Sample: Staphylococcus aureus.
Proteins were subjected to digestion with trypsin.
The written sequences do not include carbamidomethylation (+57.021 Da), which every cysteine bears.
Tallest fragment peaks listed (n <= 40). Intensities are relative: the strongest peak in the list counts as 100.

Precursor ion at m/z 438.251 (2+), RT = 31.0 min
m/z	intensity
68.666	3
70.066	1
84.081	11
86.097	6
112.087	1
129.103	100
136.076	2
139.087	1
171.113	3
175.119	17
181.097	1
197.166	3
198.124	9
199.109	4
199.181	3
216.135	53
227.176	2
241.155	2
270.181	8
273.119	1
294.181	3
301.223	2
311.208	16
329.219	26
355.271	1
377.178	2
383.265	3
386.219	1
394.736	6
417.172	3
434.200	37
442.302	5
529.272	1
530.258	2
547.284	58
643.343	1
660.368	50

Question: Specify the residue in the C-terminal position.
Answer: Arginine, R.

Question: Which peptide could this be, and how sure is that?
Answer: SKIIGSDR (99%)

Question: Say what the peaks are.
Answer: y_1+ +R 175.119 | y_3+ +SD 377.178 | y_4+ +G 434.200 | y_5+ +I 547.284 | y_6+ +I 660.368 | y_7++ +K 394.736 | b_2+ +SK 216.135 | b_3+ +I 329.219 | b_4+ +I 442.302 | y_2-NH3+ 273.119 | y_4-NH3+ 417.172 | y_5-H2O+ 529.272 | y_5-NH3+ 530.258 | y_6-NH3+ 643.343 | y_7-NH3++ 386.219 | b_2-H2O+ 198.124 | b_2-NH3+ 199.109 | b_3-H2O+ 311.208 | a_3+ 301.223 | IG internal 171.113 | II-CO internal 199.181 | II internal 227.176 | KII internal 355.271 | K-NH3 immonium 84.081 | L/I immonium 86.097 | R-NH3 immonium 112.087